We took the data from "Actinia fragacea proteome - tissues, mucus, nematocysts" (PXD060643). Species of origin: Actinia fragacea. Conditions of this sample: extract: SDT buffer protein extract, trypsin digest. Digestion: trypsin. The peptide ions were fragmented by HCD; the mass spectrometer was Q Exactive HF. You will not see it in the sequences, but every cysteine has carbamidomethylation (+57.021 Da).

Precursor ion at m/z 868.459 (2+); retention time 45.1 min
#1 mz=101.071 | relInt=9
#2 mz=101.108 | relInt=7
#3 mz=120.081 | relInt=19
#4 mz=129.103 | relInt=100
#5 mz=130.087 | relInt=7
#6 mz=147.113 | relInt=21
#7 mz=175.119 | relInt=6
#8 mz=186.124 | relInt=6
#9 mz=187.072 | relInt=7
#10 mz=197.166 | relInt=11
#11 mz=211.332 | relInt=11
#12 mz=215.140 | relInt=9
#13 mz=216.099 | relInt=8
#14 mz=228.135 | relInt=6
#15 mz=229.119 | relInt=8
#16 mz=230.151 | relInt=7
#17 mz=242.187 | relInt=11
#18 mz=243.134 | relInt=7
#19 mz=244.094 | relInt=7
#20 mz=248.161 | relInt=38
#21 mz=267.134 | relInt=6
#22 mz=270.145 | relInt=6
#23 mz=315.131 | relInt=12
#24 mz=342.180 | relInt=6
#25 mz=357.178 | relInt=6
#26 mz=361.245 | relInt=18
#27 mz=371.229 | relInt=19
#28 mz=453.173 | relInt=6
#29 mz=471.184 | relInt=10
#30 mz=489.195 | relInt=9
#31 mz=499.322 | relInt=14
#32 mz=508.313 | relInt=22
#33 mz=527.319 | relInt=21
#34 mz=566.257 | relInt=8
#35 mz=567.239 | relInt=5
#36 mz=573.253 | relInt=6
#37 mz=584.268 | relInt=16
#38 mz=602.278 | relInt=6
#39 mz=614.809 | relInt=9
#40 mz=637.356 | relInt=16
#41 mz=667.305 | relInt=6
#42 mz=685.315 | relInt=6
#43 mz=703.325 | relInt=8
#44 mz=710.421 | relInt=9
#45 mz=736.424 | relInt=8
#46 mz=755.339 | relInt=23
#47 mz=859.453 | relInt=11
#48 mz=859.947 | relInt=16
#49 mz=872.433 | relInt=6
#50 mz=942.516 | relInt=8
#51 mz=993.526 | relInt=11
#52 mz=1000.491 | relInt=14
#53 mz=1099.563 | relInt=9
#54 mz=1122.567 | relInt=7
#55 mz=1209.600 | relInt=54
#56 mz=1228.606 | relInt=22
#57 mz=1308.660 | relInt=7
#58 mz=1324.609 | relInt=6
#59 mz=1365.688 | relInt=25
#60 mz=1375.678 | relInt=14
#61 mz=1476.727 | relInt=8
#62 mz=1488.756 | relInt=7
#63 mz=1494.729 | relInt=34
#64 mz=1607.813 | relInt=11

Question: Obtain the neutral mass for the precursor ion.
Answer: Neutral mass: 1734.903 Da; formula: (m/z − 1.00728) × 2.

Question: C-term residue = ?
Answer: K, lysine.

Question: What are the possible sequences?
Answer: KIEGVSEEQVEFLTK (very strong, 99%)

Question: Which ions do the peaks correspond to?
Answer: [(101.07, "imm Q"), (101.11, "a1+"), (120.08, "imm F"), (129.10, "y1-H2O+"), (130.09, "y1-NH3+"), (147.11, "y1+"), (187.07, "int(EG)"), (215.14, "int(LT)"), (228.14, "int(QV)"), (229.12, "int(VE)"), (230.15, "y2-H2O+"), (242.19, "b2+"), (243.13, "int(IE)"), (248.16, "y2+"), (357.18, "int(EQV)"), (361.25, "y3+"), (371.23, "b3+"), (499.32, "a5+"), (508.31, "y4+"), (527.32, "b5+"), (614.81, "b11++"), (637.36, "y5+"), (736.42, "y6+"), (859.45, "parent-H2O++"), (859.95, "parent-NH3++"), (872.43, "b8+"), (993.53, "y8+"), (1000.49, "b9+"), (1099.56, "b10+"), (1122.57, "y9+"), (1209.60, "y10+"), (1228.61, "b11+"), (1308.66, "y11+"), (1365.69, "y12+"), (1375.68, "b12+"), (1476.73, "y13-H2O+"), (1488.76, "b13+"), (1494.73, "y13+"), (1607.81, "y14+")]

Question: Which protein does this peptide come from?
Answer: Uncharacterized protein LOC116289999 (LOC116289999, A0A6P8HJQ9, Actinia tenebrosa), residues 226 to 240.

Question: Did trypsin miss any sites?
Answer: Total missed: 1 (after K1).

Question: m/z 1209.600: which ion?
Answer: m/z 1209.600 is assigned as y10+, that is, the last 10 residues (SEEQVEFLTK), charge 1+.

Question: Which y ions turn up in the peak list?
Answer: y1, y2, y3, y4, y5, y6, y8, y9, y10, y11, y12, y13 and y14.